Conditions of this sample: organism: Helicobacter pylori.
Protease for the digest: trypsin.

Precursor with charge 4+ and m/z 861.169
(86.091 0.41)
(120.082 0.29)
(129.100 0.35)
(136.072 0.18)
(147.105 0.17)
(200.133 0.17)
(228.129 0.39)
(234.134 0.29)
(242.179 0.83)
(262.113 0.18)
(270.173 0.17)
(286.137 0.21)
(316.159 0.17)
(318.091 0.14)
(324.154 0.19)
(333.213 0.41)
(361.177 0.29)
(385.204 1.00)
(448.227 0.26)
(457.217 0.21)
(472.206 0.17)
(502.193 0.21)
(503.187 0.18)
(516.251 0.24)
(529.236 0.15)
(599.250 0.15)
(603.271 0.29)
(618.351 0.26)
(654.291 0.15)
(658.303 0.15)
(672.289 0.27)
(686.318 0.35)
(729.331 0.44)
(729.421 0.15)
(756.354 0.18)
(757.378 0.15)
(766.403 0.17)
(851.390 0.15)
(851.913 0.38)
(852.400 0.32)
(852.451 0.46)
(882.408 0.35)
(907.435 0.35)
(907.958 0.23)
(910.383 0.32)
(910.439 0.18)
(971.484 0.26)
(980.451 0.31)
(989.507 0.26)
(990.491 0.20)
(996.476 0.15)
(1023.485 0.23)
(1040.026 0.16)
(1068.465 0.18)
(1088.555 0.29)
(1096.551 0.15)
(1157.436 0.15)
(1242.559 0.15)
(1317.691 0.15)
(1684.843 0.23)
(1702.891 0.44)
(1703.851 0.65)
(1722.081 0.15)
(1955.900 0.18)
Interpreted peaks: 385.204 b3; 729.331 b7-18; 333.213 y3; 851.913 y16(2+); 129.100 a1; 907.435 y17-18(2+); 910.383 b8; 120.082 imm(F); 603.271 b5; 672.289 b6-18; 516.251 b4; 1023.485 b9; 1684.843 y16-18; 136.072 imm(Y)
Match: [Carbamidomethyl]-VIDMSSGYLNLNFVEPSSEDIVHSFGVDVSK
How sure: possible, 40%
Competing matches: none of these, possible, 60%
Precursor neutral mass: 3440.647 Da